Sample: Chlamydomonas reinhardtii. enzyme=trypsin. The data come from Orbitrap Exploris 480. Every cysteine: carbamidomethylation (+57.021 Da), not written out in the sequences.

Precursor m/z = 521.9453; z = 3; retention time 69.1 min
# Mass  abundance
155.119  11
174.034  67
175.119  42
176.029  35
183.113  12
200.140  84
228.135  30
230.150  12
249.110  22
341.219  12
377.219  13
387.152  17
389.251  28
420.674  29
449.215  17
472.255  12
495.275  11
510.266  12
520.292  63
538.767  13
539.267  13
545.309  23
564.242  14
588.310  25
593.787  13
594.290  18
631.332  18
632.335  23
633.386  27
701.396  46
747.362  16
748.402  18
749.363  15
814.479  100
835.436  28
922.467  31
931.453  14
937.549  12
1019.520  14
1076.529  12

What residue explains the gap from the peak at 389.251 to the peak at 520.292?
They sit 131.041 apart, and that matches methionine (M) (residue mass 131.040).

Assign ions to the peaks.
{"y1": 175.119, "y3": 389.251, "y4": 520.292, "y6": 748.402, "y7": 835.436, "y8": 922.467, "y9": 1019.520, "y9++": 510.266, "b2": 230.150, "b3": 377.219, "b5": 545.309, "b9": 931.453, "internal PSSD": 387.152}

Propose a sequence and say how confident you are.
#1 TKFPAPSSDIMTLR, 0.99
Likely co-fragmented peptide: NILLNEGIR (2+, m/z 521.31): b2 228.135, b3 341.219, y5 588.310, y6 701.396, y7 814.479